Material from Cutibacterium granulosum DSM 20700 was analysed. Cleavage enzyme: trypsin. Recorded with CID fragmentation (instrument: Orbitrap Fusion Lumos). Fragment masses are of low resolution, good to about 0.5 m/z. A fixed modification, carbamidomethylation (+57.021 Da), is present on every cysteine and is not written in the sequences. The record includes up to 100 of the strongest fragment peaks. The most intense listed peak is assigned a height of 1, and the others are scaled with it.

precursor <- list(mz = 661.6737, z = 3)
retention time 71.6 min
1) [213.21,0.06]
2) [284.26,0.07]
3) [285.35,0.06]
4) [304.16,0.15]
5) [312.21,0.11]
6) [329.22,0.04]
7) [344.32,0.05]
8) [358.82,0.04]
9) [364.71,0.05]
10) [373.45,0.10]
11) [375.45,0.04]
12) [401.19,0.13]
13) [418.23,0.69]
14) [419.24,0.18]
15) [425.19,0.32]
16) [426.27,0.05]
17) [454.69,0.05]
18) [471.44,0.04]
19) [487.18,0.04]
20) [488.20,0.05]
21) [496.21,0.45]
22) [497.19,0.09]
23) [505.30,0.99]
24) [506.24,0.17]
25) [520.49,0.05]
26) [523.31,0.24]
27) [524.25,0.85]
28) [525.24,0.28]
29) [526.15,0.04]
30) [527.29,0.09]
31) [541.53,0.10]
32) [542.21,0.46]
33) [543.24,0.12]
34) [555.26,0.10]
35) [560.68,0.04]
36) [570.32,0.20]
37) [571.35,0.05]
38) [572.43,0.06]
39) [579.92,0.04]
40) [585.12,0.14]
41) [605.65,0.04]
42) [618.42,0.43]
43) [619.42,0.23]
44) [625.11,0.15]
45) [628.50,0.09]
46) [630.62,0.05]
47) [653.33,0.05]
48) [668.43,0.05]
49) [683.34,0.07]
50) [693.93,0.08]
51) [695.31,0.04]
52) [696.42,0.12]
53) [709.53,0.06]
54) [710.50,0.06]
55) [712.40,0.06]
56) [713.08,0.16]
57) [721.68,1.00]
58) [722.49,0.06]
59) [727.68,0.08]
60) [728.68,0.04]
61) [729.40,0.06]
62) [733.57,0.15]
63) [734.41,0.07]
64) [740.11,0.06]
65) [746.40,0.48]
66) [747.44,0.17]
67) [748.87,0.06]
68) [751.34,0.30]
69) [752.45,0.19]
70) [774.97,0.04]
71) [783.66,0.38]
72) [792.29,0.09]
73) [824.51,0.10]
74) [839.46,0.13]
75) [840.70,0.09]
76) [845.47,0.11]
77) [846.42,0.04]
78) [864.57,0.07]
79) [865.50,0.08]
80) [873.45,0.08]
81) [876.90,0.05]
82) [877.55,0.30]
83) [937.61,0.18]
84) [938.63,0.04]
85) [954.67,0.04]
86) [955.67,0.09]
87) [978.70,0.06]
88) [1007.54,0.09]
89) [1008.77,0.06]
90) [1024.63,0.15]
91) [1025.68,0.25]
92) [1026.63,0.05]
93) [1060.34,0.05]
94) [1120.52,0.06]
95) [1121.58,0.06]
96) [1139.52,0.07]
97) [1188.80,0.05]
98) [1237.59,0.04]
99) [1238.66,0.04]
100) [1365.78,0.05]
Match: ETPDVPSIDALVQLSNER 99%
Molecular formula: C84H139N23O32
Explained intensity: 53%
Cleavages seen: 9 of 17
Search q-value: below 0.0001
Organism: Cutibacterium granulosum
Neutral mass: 1981.999 Da
What each peak is: y13^2+ 721.68, y4 505.30, b5-H2O 524.25, y3 418.23, y6 746.40, b5 542.21, y5 618.42, b15^2+ 783.66, b4-H2O 425.19, b5-H2O isotope 525.24, y3 isotope 419.24, y4 isotope 506.24, y6 isotope 747.44, y2 304.16, y3-NH3 401.19, b8 839.46, b5 isotope 543.24, y7 845.47, b10-H2O 1007.54, b13^2+ 683.34, y6-NH3 729.40, b14^2+ 740.11, b4-H2O isotope 426.27, b13 1365.78, y16^2+ 876.90, y4-NH3 488.20, y7 isotope 846.42, b12 1237.59